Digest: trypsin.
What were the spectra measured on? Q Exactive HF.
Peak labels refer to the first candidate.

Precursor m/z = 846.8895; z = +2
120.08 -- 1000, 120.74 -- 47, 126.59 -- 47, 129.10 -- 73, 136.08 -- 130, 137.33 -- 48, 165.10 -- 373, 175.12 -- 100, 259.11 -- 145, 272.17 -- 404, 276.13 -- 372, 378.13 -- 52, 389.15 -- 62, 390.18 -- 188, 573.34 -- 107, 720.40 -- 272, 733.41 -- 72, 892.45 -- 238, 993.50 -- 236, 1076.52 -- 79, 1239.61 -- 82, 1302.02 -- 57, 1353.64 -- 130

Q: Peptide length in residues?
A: The peptide is 14 residues long.

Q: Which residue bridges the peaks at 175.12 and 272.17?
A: The separation is 97.05, consistent with proline (P) at residue mass 97.05.

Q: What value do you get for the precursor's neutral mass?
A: The calculation (m/z − 1.00728) × 2 returns 1691.764 Da.

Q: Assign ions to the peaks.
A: 120.08 -> imm F, 136.08 -> imm Y, 175.12 -> y1, 259.11 -> b2-NH3, 272.17 -> y2, 276.13 -> b2, 390.18 -> b3, 573.34 -> y5, 720.40 -> y6, 892.45 -> y8, 993.50 -> y9, 1353.64 -> y12-CH4SO

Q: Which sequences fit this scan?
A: {"FQNYM[Oxidation]TGDFSTIPR": "very high, 99%"}

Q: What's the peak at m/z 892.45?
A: The peak at m/z 892.45 comes from y8, that is, the last 8 residues (GDFSTIPR), charge 1+.